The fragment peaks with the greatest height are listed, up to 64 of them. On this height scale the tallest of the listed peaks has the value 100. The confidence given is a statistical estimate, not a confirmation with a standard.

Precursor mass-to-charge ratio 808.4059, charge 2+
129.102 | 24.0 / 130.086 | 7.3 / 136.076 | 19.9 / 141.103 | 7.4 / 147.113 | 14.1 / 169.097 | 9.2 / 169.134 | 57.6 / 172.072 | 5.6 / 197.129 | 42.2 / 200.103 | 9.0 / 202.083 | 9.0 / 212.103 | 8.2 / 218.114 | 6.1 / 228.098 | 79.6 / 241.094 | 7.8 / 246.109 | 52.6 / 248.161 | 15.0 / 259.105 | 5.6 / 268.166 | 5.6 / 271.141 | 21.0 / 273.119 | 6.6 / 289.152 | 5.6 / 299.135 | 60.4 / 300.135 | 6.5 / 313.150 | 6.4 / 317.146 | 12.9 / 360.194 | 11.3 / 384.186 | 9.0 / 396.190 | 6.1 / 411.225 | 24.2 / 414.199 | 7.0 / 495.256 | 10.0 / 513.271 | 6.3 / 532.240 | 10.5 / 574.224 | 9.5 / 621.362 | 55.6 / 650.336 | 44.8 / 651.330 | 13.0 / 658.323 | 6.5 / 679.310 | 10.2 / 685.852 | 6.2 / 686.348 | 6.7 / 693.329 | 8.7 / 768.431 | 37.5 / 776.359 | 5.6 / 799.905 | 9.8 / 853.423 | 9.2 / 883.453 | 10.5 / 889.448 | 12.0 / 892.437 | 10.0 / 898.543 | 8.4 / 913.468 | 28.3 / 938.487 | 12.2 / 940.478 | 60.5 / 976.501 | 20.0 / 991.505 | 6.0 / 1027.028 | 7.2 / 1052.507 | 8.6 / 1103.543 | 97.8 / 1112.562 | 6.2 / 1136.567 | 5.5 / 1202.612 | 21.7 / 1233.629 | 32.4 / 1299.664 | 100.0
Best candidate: SGTAPVYGDFPIYTK
Estimated confidence: 99%
Formula: C76H110N16O23
Explained intensity: 76%
Protein match: Multidrug ABC transporter ATP-binding protein (Celly_1892, F0RCL8)
Position in protein: 126-140
Protein's organism: Cellulophaga lytica
Order taken from the database: S1-T3, P11-I12
Annotation:
- 147.113: y1 +K
- 248.161: y2 +T
- 411.225: y3 +Y
- 621.362: y5 +PI
- 768.431: y6 +F
- 883.453: y7 +D
- 940.478: y8 +G
- 1103.543: y9 +Y
- 1202.612: y10 +V
- 1299.664: y11 +P
- 650.336: y11²⁺
- 685.852: y12²⁺ +A
- 246.109: b3 +SGT
- 317.146: b4 +A
- 414.199: b5 +P
- 513.271: b6 +V
- 129.102: y1-H2O
- 130.086: y1-NH3
- 228.098: b3-H2O
- 299.135: b4-H2O
- 396.190: b5-H2O
- 495.256: b6-H2O
- 658.323: b7-H2O
- 218.114: a3
- 289.152: a4
- 141.103: AP-CO internal
- 169.097: AP internal
- 169.134: PV-CO internal
- 197.129: PV internal
- 268.166: APV internal
- 360.194: PVY internal
- 532.240: PVYGD internal
- 679.310: PVYGDF internal
- 136.076: immonium Y
- 686.348: y12²⁺ iso1

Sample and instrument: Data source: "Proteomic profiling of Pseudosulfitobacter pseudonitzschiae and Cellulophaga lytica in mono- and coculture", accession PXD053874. The study covers Cellulophaga lytica and Pseudosulfitobacter pseudonitzschiae. The protease used was trypsin. Data were collected with HCD fragmentation on Orbitrap Exploris 480.